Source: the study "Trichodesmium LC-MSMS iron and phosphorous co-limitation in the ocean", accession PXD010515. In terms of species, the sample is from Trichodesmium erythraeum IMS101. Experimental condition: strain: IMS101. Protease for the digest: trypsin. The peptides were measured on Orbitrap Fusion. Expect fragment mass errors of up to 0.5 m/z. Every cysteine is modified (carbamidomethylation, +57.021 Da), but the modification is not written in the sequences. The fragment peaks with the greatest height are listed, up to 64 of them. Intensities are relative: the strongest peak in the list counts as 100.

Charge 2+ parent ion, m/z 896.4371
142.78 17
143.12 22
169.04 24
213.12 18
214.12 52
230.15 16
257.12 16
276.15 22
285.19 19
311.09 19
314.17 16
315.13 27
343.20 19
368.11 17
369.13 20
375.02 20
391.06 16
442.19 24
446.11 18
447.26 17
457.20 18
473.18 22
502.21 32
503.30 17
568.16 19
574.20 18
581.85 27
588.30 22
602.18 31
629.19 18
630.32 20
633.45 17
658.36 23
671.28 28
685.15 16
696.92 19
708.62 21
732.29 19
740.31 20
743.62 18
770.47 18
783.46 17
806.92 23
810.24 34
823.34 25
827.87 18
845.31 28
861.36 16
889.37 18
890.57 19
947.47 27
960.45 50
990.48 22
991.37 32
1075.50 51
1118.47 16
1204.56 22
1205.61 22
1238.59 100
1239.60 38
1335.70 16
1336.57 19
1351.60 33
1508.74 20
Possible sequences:
- AAAAGDMTIEETELLEK - 0.99
Modifications: none; Formula: C75H126N18O30S; Mass error: -0.6 ppm; Explained intensity: 22%; Bonds covered: 9 of 16; From protein: Dynamin N-terminal domain-containing protein (Tery_4018, Q10XI8); Location: 262-278
Peak annotations: b2 143.12 | b3 214.12 | a4 257.12 | y2 276.15 | b4 285.19 | a5 314.17 | b6 457.20 | y4 502.21 | b7 588.30 | b8-H2O 671.28 | y6 732.29 | y7 or y16 2+ 861.36 | y8 990.48 | y10 1204.56 | y11 1335.70